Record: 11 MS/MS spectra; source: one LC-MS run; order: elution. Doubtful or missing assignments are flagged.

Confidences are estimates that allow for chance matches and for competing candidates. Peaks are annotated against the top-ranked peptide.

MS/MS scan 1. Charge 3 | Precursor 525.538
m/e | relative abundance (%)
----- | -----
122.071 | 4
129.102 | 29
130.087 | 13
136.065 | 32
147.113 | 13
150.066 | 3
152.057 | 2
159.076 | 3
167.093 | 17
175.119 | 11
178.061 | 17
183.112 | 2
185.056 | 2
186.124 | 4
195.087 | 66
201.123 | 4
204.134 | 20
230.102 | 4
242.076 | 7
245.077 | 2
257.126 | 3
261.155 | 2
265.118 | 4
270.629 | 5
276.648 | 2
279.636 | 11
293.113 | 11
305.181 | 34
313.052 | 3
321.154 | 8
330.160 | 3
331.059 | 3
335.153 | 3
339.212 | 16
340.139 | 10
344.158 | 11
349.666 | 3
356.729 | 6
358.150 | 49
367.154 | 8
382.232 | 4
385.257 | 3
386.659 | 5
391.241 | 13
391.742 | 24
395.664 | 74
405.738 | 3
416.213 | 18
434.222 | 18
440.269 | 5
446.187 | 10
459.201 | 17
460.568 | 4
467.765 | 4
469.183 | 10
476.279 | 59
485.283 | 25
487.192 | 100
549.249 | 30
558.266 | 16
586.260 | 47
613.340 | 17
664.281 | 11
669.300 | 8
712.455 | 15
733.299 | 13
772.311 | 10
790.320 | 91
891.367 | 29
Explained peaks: 147.11 is y1, 204.13 is y2, 305.18 is y3, 434.22 is y4, 549.25 is y5, 664.28 is y6, 195.09 is b2, 358.15 is b3, 487.19 is b4, 586.26 is b5, 344.16 is b6^2, 129.10 is y1-H2O, 130.09 is y1-NH3, 186.12 is y2-H2O, 416.21 is y4-H2O, 733.30 is y7-H3PO4, 367.15 is y7-H3PO4^2, 790.32 is y8-H3PO4, 395.66 is y8-H3PO4^2, 891.37 is y9-H3PO4, 446.19 is y9-H3PO4^2, 340.14 is b3-H2O, 469.18 is b4-H2O, 669.30 is b6-H2O, 335.15 is b6-H2O^2, 167.09 is a2, 459.20 is a4, 558.27 is a5, 159.08 is int(TG), 183.11 is int(VT-H2O), 201.12 is int(VT), 245.08 is int(DE), 265.12 is int(YE-CO), 293.11 is int(YE)
Leading candidate: GHYEVTGS[+79.9663]DDETGK 0.99
Calculated mass: 1573.5934 Da; Cleavages seen: 11 of 13; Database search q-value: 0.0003; Observed mass: 1573.592 Da; Order taken from the database: G1-H2, G7-S8

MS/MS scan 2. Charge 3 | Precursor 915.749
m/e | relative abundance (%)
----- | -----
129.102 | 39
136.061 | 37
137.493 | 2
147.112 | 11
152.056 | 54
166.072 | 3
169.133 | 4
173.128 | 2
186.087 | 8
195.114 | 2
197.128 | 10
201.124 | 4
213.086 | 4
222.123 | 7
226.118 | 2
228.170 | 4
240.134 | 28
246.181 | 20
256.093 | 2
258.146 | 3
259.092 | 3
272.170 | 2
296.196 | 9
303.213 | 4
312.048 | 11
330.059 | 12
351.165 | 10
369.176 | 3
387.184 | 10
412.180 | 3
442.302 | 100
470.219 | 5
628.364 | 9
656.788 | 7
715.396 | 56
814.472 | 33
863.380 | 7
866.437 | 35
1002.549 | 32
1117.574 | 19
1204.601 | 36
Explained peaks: 147.11 is y1, 246.18 is y2, 173.13 is y3^2, 442.30 is y4, 628.36 is y6, 715.40 is y7, 814.47 is y8, 1002.55 is y10, 1117.57 is y11, 1204.60 is y12, 258.15 is b2, 387.18 is b3, 129.10 is y1-H2O, 228.17 is y2-H2O, 240.13 is b2-H2O, 369.18 is b3-H2O, 169.13 is int(PV-CO), 197.13 is int(PV), 201.12 is int(LS), 213.09 is int(DP), 259.09 is int(EE), 296.20 is int(PVV)
Leading candidate: EKEEETKTS[+79.9663]NGDLSDSTVSADPVVK 0.45 or EKEEET[+79.9663]KTSNGDLSDSTVSADPVVK 0.25 or EKEEETKT[+79.9663]SNGDLSDSTVSADPVVK 0.20
Observed mass: 2744.225 Da

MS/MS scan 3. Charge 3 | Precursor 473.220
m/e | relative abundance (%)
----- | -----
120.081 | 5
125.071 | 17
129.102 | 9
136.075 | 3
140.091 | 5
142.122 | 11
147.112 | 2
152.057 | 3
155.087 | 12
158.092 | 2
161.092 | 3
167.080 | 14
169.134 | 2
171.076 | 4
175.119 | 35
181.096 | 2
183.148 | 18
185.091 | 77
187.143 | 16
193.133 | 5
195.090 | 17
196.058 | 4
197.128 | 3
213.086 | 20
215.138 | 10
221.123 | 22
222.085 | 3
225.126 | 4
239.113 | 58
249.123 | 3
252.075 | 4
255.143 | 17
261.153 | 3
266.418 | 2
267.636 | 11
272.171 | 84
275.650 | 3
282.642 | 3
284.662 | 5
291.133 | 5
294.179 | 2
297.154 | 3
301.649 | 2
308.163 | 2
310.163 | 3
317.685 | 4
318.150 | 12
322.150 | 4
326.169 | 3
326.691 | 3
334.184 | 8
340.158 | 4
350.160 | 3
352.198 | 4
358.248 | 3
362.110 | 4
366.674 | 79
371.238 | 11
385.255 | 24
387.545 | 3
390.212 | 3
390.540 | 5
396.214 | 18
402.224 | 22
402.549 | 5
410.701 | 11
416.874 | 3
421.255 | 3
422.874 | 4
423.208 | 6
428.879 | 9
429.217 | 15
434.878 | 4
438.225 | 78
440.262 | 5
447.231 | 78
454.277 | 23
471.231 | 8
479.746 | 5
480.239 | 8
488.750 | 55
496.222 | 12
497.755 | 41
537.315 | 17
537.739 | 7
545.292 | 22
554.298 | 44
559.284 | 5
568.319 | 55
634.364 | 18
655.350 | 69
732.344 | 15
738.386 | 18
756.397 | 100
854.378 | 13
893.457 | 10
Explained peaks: 175.12 is y1, 272.17 is y2, 385.26 is y3, 193.13 is y3^2, 854.38 is y7, 496.22 is y8^2, 434.88 is y11^3, 213.09 is b2, 326.17 is b3, 282.64 is b5^2, 158.09 is y1-NH3, 255.14 is y2-NH3, 454.28 is y4-H3PO4, 568.32 is y5-H3PO4, 284.66 is y5-H3PO4^2, 655.35 is y6-H3PO4, 756.40 is y7-H3PO4, 893.46 is y8-H3PO4, 447.23 is y8-H3PO4^2, 497.76 is y9-H3PO4^2, 537.74 is y9-H2O^2, 554.30 is y10-H3PO4^2, 308.16 is b3-H2O, 185.09 is a2, 187.14 is int(LT-CO), 197.13 is int(LT-H2O), 215.14 is int(LT), 239.11 is int(TH), 322.15 is int(THT-H2O), 334.18 is int(LTH-H2O), 340.16 is int(THT), 352.20 is int(LTH)
Leading candidate: DPLTHTSNS[+79.9663]LPR 0.99
Calculated mass: 1416.6399 Da; Cleavages seen: 8 of 11; Observed mass: 1416.638 Da; Order taken from the database: T6-S9

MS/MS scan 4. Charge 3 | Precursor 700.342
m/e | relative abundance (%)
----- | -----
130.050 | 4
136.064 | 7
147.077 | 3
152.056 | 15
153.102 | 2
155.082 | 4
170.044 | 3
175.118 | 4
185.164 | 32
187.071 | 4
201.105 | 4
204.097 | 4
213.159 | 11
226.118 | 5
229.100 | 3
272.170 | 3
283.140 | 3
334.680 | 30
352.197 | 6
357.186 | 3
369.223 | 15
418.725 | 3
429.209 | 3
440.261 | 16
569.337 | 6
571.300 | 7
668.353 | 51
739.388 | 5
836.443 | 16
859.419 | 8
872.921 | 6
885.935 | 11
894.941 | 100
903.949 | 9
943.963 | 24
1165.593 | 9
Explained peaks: 175.12 is y1, 272.17 is y2, 369.22 is y3, 440.26 is y4, 571.30 is y5, 668.35 is y6, 334.68 is y6^2, 739.39 is y7, 836.44 is y8, 418.73 is y8^2, 213.16 is b2, 569.34 is b5, 352.20 is y3-NH3, 859.42 is y17-H3PO4^2, 894.94 is y18-H3PO4^2, 1165.59 is b12-H3PO4, 185.16 is a2, 155.08 is int(PG), 201.11 is int(PM-CO), 226.12 is int(GPA), 229.10 is int(PM), 357.19 is int(AER)
Leading candidate: IVAERPGTNS[+79.9663]TGPAPMAPPR 0.55 or IVAERPGTNST[+79.9663]GPAPMAPPR 0.25 or IVAERPGT[+79.9663]NSTGPAPMAPPR 0.20
Observed mass: 2098.004 Da

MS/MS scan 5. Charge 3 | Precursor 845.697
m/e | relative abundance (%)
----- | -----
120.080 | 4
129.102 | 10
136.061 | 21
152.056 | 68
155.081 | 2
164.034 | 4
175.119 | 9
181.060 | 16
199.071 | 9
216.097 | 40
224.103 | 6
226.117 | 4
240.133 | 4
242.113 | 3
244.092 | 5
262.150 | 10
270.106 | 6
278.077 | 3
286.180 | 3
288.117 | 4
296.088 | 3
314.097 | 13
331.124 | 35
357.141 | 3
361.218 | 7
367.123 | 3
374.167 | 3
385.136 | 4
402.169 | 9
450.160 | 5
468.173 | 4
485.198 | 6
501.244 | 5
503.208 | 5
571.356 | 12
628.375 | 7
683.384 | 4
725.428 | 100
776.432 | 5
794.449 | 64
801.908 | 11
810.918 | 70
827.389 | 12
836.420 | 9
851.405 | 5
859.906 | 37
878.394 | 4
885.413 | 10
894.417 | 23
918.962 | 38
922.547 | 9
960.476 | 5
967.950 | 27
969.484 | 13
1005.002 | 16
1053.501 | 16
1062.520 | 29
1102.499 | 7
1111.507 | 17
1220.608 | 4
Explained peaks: 175.12 is y1, 262.15 is y2, 361.22 is y3, 571.36 is y5, 286.18 is y5^2, 628.38 is y6, 725.43 is y7, 1220.61 is y11, 859.91 is y16^2, 216.10 is b2, 331.12 is b3, 503.21 is b5, 794.45 is y8-H3PO4, 922.55 is y9-H3PO4, 810.92 is y16-H3PO4^2, 894.42 is y17-H3PO4^2, 967.95 is y18-H3PO4^2, 1111.51 is y21-H3PO4^2, 199.07 is b2-NH3, 314.10 is b3-NH3, 385.14 is b4-NH3, 485.20 is b5-H2O, 155.08 is int(PG), 224.10 is int(PGS-H2O), 242.11 is int(PGS), 244.09 is int(QD), 270.11 is int(DAT-H2O), 288.12 is int(DAT), 120.08 is Imm-F
Leading candidate: SQDATFS[+79.9663]PGSEQAEKS[+79.9663]PGPIVSR 0.99
Calculated mass: 2534.0727 Da; Cleavages seen: 11 of 22; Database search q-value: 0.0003; Observed mass: 2534.069 Da; Order taken from the database: S1-Q2, A4-T5, F6-S7, P8-Q12, A13-S16, P19-I20

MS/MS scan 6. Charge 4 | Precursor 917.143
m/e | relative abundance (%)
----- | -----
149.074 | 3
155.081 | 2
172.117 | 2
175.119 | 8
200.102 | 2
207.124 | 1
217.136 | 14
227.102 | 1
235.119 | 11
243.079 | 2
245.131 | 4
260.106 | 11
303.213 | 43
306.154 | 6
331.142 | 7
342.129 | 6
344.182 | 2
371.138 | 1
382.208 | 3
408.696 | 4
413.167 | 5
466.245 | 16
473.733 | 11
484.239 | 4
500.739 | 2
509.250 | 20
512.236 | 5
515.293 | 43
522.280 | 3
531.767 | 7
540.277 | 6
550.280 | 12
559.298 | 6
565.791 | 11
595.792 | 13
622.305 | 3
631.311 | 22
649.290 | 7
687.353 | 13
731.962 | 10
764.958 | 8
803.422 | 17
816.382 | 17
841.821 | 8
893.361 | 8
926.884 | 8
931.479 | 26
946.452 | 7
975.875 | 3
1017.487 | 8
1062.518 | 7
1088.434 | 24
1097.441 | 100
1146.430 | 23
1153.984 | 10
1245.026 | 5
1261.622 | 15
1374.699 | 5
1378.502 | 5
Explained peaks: 175.12 is y1, 303.21 is y2, 515.29 is y4, 816.38 is y7, 408.70 is y7^2, 975.88 is y17^2, 1146.43 is y20^2, 245.13 is b2, 550.28 is b5, 803.42 is b8, 931.48 is b9, 466.25 is b9^2, 1062.52 is b10, 531.77 is b10^2, 595.79 is b11^2, 1261.62 is b12, 631.31 is b12^2, 1374.70 is b13, 841.82 is y15-H3PO4^2, 926.88 is y17-H3PO4^2, 1097.44 is y20-H3PO4^2, 1153.98 is y21-H3PO4^2, 622.31 is b12-H2O^2, 217.14 is a2, 155.08 is int(PG), 200.10 is int(QA), 207.12 is int(PH-CO), 227.10 is int(PE), 235.12 is int(PH), 260.11 is int(QM), 306.15 is int(PHA), 331.14 is int(MQA), 342.13 is int(PED), 382.21 is int(PGVQ), 413.17 is int(PEDA), 512.24 is int(PEDAV), 559.30 is int(PHAPGV), 649.29 is int(PEDAVH)
Leading candidate: MLPHAPGVQMQAIPEDAVHEDS[+79.9663]GDEDGEDPDKR 0.90
Calculated mass: 3664.5447 Da; Cleavages seen: 13 of 32; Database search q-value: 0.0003; Observed mass: 3664.543 Da; Order taken from the database: M1-L2, P3-A5, P6-V8, P14-D16, A17-D26, G27-D29, P30-D31

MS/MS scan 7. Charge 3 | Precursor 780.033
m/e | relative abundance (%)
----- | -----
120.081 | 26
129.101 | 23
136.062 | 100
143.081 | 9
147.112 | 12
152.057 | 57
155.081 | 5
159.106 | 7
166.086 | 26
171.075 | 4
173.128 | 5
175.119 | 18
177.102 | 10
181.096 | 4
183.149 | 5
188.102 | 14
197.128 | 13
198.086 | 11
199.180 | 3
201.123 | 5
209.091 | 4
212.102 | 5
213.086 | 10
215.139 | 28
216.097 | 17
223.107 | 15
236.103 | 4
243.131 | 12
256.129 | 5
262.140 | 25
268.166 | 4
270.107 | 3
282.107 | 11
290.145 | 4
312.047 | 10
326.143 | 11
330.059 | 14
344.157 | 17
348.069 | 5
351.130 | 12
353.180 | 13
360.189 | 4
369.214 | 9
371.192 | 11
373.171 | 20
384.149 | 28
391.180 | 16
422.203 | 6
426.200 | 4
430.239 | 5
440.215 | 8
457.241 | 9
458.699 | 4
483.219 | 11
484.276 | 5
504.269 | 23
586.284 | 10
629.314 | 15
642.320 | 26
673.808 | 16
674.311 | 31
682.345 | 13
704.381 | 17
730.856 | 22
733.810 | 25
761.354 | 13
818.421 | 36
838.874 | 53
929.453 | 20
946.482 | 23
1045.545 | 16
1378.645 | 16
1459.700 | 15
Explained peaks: 147.11 is y1, 262.14 is y2, 391.18 is y3, 504.27 is y4, 704.38 is y6, 818.42 is y7, 946.48 is y8, 1045.55 is y9, 629.31 is y11^2, 216.10 is b2, 344.16 is b3, 457.24 is b4, 586.28 is b5, 129.10 is y1-H2O, 373.17 is y3-H2O, 929.45 is y8-NH3, 198.09 is b2-H2O, 326.14 is b3-H2O, 440.22 is b4-NH3, 682.35 is b6-NH3, 188.10 is a2, 353.18 is int(QIE-H2O), 371.19 is int(QIE), 484.28 is int(QIEL)
Leading candidate: NTQIELQSS[+79.9663]PDVQNSLLEDK 0.75 or NTQIELQS[+79.9663]SPDVQNSLLEDK 0.25
Observed mass: 2337.077 Da

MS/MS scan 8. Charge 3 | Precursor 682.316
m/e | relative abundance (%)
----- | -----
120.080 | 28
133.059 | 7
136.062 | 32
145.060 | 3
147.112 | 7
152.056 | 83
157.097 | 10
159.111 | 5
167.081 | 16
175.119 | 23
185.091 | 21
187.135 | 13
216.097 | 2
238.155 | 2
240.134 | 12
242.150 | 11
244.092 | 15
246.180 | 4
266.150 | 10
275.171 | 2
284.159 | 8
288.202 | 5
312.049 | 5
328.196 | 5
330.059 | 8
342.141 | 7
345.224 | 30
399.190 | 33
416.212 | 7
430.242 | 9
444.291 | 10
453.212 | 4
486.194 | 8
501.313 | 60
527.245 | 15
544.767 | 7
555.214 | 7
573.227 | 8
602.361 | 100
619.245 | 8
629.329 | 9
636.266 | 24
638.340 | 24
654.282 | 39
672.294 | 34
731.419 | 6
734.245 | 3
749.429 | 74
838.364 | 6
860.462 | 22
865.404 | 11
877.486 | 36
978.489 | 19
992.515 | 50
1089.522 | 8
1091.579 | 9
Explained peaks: 175.12 is y1, 288.20 is y2, 345.22 is y3, 444.29 is y4, 501.31 is y5, 602.36 is y6, 749.43 is y7, 877.49 is y8, 992.52 is y9, 1091.58 is y10, 638.34 is y12^2, 145.06 is b2, 328.20 is y3-NH3, 731.42 is y7-H2O, 860.46 is y8-NH3, 430.24 is y8-H2O^2, 629.33 is y12-H2O^2, 486.19 is b6-H2O, 573.23 is b7-H3PO4, 672.29 is b8-H3PO4, 157.10 is int(GV), 167.08 is int(PS-H2O), 185.09 is int(PS), 216.10 is int(SQ), 244.09 is int(DQ), 266.15 is int(VPS-H2O), 284.16 is int(VPS), 527.25 is int(PSVDQ), 120.08 is Imm-F
Leading candidate: GSGSQSS[+79.9663]VPSVDQFTGVGIR 0.30 or GSGSQS[+79.9663]SVPSVDQFTGVGIR 0.30 or GSGS[+79.9663]QSSVPSVDQFTGVGIR 0.30
Observed mass: 2043.926 Da

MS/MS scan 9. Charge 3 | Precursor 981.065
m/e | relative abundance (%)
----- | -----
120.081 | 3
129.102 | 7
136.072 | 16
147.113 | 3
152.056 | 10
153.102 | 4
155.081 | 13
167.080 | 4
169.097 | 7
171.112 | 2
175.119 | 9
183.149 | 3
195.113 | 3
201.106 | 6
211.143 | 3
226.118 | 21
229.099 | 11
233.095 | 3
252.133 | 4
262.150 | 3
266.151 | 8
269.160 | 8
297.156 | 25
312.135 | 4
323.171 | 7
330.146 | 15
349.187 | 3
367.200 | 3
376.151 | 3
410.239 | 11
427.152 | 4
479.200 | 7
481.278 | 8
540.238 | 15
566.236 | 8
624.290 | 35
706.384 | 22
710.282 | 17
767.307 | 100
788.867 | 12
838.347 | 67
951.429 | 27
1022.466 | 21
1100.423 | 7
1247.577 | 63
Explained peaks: 175.12 is y1, 479.20 is y4, 566.24 is y5, 312.14 is y6^2, 710.28 is y7, 767.31 is y8, 838.35 is y9, 951.43 is y10, 1022.47 is y11, 1247.58 is y14, 624.29 is y14^2, 788.87 is y17^2, 155.08 is int(PG), 171.11 is int(LG), 201.11 is int(MP-CO), 226.12 is int(PGA), 229.10 is int(MP), 233.10 is int(MT), 297.16 is int(PGAA), 330.15 is int(PMT), 410.24 is int(PGAAL), 481.28 is int(PGAALA)
Leading candidate: SSSS[+79.9663]NLGADDGYMPMTPGAALAGSGSGSC[+57.0215]R 0.25 or S[+79.9663]SSSNLGADDGYMPMTPGAALAGSGSGSC[+57.0215]R 0.25 or SSS[+79.9663]SNLGADDGYMPMTPGAALAGSGSGSC[+57.0215]R 0.15 or SS[+79.9663]SSNLGADDGYMPMTPGAALAGSGSGSC[+57.0215]R 0.15 or something else 0.20
Observed mass: 2940.173 Da

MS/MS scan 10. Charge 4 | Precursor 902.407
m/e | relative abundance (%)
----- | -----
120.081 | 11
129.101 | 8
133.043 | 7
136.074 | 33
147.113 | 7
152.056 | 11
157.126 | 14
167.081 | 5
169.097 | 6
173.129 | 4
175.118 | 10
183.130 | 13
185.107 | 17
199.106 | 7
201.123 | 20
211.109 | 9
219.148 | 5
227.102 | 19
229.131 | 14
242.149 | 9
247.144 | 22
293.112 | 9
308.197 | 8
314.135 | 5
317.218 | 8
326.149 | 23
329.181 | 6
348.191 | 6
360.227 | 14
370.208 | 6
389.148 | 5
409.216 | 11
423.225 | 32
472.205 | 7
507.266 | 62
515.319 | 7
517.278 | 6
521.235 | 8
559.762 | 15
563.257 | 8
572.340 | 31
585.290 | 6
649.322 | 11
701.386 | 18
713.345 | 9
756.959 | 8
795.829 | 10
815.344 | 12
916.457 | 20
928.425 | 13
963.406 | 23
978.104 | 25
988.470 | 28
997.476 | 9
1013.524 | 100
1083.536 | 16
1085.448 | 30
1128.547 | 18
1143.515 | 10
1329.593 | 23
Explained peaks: 147.11 is y1, 317.22 is y3, 515.32 is y5, 572.34 is y6, 701.39 is y7, 1013.52 is y10, 507.27 is y10^2, 1128.55 is y11, 815.34 is b8, 928.43 is b9, 1143.52 is b11, 129.10 is y1-H2O, 997.48 is y20-H3PO4^2, 211.11 is b2-H2O, 201.12 is a2, 329.18 is int(LQS), 472.21 is int(PSTGE), 585.29 is int(PSTGEL)
Leading candidate: EVDPSTGELQSLQMPES[+79.9663]EGPSSLDPSQEGPTGLK 0.40 or EVDPSTGELQSLQMPESEGPS[+79.9663]SLDPSQEGPTGLK 0.25 or EVDPSTGELQSLQMPESEGPSS[+79.9663]LDPSQEGPTGLK 0.15 or EVDPSTGELQS[+79.9663]LQMPESEGPSSLDPSQEGPTGLK 0.05
Observed mass: 3605.599 Da

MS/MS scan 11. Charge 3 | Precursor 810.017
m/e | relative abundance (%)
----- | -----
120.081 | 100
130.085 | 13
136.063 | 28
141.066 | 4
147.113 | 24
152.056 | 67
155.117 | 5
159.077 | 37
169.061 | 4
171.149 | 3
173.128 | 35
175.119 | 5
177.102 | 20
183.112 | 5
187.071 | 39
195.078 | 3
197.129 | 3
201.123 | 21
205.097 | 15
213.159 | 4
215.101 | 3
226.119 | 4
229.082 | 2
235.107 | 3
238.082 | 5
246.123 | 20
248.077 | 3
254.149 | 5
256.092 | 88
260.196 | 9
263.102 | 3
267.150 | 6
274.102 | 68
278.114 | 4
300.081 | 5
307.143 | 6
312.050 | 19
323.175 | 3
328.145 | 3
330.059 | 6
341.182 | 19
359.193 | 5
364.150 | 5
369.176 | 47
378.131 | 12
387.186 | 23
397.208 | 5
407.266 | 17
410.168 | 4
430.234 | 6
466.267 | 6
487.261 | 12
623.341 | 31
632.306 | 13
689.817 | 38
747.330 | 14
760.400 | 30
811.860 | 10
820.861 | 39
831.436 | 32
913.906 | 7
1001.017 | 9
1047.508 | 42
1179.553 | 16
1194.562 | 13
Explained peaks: 147.11 is y1, 260.20 is y2, 407.27 is y3, 623.34 is y5, 760.40 is y6, 831.44 is y7, 1047.51 is y9, 1194.56 is y10, 187.07 is b2, 274.10 is b3, 387.19 is b4, 130.09 is y1-NH3, 632.31 is y11-H3PO4^2, 689.82 is y12-H3PO4^2, 747.33 is y13-H3PO4^2, 820.86 is y14-H3PO4^2, 169.06 is b2-H2O, 256.09 is b3-H2O, 369.18 is b4-H2O, 159.08 is a2, 359.19 is a4, 173.13 is int(SI-CO), 177.10 is int(GF-CO), 183.11 is int(SI-H2O), 201.12 is int(SI), 205.10 is int(GF), 213.16 is int(IV), 235.11 is int(FS), 263.10 is int(FD), 364.15 is int(FSE), 378.13 is int(FDD), 410.17 is int(FFD), 120.08 is Imm-F
Leading candidate: DASIVGFFDDS[+79.9663]FSEAHSEFLK 0.99
Calculated mass: 2427.0308 Da; Cleavages seen: 11 of 20; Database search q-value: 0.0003; Observed mass: 2427.029 Da; Order taken from the database: D1-A2, V5-S11, S13-E14, S17-E18

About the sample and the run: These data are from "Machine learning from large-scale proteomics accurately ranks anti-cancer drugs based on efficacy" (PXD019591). Species sampled: Homo sapiens. Sample conditions: material: cancer cell line. Proteins were proteolysed with trypsin. The measurements were made on Q Exactive Plus.